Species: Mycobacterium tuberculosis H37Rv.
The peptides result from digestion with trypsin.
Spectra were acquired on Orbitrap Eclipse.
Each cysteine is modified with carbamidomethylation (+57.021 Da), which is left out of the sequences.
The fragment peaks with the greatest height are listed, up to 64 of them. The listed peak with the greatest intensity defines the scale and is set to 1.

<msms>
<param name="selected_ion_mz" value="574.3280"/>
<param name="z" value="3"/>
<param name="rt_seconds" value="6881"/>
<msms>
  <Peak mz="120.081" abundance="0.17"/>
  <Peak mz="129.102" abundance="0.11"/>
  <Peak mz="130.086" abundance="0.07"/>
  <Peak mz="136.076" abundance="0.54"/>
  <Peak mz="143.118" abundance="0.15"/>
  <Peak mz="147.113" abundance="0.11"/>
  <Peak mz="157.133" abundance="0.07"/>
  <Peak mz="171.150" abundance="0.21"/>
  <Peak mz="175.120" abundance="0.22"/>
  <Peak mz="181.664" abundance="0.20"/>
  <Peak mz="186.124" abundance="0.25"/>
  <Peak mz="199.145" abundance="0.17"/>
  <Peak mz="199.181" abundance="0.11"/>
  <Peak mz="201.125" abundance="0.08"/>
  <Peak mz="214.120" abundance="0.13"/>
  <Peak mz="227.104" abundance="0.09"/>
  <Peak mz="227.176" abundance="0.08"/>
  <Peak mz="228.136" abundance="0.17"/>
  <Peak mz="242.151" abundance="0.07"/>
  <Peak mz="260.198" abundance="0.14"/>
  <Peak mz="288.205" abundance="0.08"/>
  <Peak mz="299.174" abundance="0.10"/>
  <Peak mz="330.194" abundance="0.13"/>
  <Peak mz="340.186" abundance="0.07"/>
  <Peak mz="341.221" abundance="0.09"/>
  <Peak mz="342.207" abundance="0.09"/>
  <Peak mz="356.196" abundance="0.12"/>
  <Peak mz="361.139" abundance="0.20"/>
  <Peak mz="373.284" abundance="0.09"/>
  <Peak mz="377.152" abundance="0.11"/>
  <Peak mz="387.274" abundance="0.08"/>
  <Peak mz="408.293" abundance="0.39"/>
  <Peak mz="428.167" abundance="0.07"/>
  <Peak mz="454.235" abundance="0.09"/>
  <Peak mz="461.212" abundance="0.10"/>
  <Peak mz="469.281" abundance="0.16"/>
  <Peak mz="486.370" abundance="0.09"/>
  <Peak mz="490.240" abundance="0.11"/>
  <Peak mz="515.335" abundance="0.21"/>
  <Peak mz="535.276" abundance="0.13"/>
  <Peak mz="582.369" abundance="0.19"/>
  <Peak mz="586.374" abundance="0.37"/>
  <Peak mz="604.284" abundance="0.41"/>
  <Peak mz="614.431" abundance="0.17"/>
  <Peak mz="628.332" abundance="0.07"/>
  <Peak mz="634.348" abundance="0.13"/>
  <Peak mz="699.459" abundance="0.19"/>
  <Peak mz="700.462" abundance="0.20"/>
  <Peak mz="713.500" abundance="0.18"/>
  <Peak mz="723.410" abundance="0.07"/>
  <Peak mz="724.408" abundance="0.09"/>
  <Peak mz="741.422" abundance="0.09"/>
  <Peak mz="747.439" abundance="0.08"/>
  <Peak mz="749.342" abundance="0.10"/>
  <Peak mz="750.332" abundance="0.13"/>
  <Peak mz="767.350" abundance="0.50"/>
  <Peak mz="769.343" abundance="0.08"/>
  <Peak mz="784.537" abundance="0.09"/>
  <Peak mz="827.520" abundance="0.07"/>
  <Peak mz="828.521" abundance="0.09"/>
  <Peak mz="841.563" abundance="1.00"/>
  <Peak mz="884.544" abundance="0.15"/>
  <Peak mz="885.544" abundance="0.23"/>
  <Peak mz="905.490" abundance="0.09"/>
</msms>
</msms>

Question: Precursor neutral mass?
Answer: Computed: 1719.962 Da. Method: (m/z − 1.00728) × 3.

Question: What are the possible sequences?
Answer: TM[+15.9949]QLNYLGAVQLILK (0.99)

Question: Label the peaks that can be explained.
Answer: 129.102 y1-H2O; 130.086 y1-NH3; 136.076 Imm-Y; 147.113 y1; 228.136 int GAV; 242.151 int LGA; 260.198 y2; 299.174 int AVQ; 341.221 int VQL; 356.196 int QLN; 373.284 y3; 377.152 b3; 486.370 y4; 490.240 b4; 604.284 b5; 614.431 y5; 713.500 y6; 749.342 b6-H2O; 750.332 b6-NH3; 767.350 b6; 784.537 y7; 841.563 y8
Probably co-isolated: VVAPELNLGQLAQVLR [z=3] - 175.120 y1; 199.145 b2; 288.205 y2; 387.274 y3; 515.335 y4; 586.374 y5; 699.459 y6; 723.410 b7; 827.520 y7; 884.544 y8